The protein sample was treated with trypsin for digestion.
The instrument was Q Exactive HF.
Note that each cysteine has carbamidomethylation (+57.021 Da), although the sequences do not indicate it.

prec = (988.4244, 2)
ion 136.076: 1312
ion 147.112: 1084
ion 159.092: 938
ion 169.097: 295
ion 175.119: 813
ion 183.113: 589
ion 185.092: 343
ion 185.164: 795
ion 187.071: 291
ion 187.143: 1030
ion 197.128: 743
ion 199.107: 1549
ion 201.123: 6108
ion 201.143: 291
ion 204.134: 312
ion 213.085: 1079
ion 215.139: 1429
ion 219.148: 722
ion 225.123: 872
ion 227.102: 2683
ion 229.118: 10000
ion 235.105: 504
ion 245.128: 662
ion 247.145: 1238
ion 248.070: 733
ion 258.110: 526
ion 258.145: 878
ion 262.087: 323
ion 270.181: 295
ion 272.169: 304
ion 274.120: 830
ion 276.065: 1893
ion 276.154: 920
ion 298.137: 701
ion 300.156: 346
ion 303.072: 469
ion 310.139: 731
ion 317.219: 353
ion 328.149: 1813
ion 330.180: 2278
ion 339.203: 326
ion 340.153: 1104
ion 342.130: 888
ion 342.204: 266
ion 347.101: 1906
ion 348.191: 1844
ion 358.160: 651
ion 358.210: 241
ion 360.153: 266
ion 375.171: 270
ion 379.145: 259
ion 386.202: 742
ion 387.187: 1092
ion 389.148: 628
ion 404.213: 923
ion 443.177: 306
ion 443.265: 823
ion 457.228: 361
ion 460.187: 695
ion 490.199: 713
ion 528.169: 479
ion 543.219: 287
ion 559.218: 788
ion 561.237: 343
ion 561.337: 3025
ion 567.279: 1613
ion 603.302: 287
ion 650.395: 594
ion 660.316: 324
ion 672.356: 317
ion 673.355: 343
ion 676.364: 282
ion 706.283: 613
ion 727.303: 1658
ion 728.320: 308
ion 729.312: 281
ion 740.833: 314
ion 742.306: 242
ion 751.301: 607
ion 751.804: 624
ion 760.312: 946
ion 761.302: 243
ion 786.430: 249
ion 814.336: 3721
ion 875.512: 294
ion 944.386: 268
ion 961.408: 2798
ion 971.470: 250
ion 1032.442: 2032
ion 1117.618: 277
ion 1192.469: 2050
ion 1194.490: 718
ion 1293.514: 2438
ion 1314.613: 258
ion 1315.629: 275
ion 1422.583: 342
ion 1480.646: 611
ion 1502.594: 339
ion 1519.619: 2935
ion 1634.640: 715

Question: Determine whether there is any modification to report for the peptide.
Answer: None.

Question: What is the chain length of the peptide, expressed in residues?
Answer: Residue count: 16.

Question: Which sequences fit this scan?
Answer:
1. VEIDPETCAFSCYQEK | 0.99

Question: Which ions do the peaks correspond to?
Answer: 147.112 (y1 +K), 276.154 (y2 +E), 404.213 (y3 +Q), 567.279 (y4 +Y), 727.303 (y5 +C), 814.336 (y6 +S), 961.408 (y7 +F), 1032.442 (y8 +A), 1192.469 (y9 +C), 1293.514 (y10 +T), 1519.619 (y12 +PE), 760.312 (y12++), 1634.640 (y13 +D), 229.118 (b2 +VE), 342.204 (b3 +I), 457.228 (b4 +D), 944.386 (b8), 258.145 (y2-H2O), 386.202 (y3-H2O), 387.187 (y3-NH3), 1502.594 (y12-NH3), 751.301 (y12-H2O++), 751.804 (y12-NH3++), 201.123 (a2), 185.092 (int DP-CO), 199.107 (int PE-CO), 213.085 (int DP), 227.102 (int PE), 235.105 (int FS), 248.070 (int SC), 262.087 (int TC), 310.139 (int PET-H2O), 328.149 (int PET), 342.130 (int DPE), 358.160 (int EID), 379.145 (int CAF), 443.177 (int DPET), 559.218 (int PETCA), 706.283 (int PETCAF), 136.076 (imm Y)